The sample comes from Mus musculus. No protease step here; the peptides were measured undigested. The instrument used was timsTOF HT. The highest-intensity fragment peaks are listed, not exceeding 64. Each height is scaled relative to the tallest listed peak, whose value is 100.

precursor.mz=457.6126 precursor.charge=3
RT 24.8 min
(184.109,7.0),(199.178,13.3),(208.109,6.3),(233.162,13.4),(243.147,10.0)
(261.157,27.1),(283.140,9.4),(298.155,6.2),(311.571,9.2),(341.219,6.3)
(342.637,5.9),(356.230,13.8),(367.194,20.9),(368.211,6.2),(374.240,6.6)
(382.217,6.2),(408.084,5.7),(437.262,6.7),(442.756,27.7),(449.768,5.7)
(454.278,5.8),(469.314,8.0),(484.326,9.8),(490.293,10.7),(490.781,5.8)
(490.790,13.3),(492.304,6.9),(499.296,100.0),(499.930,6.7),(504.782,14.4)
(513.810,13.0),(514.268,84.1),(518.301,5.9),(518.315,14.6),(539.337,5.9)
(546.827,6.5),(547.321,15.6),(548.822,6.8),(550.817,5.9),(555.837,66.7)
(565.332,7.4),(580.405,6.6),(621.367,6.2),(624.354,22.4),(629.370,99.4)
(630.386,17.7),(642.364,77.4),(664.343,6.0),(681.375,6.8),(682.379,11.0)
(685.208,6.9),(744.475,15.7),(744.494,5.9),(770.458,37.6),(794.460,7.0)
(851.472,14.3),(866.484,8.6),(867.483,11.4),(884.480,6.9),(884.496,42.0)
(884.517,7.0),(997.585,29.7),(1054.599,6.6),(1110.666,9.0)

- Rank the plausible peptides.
  1. IFLLNKKFYGK	99%

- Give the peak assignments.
  233.162 a2
243.147 b2-H2O
261.157 b2
341.219 internal LLN
356.230 b3-H2O
367.194 y3
374.240 b3
442.756 y7²⁺
469.314 b4-H2O
484.326 internal LNKK
490.781 y8-NH3²⁺
499.296 y8²⁺
514.268 y4
547.321 y9-NH3²⁺
555.837 y9²⁺
629.370 y10²⁺
642.364 y5
770.458 y6
867.483 y7-NH3
884.496 y7
997.585 y8
1110.666 y9

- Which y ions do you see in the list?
  y3, y4, y5, y6, y7, y8, y9 and y10.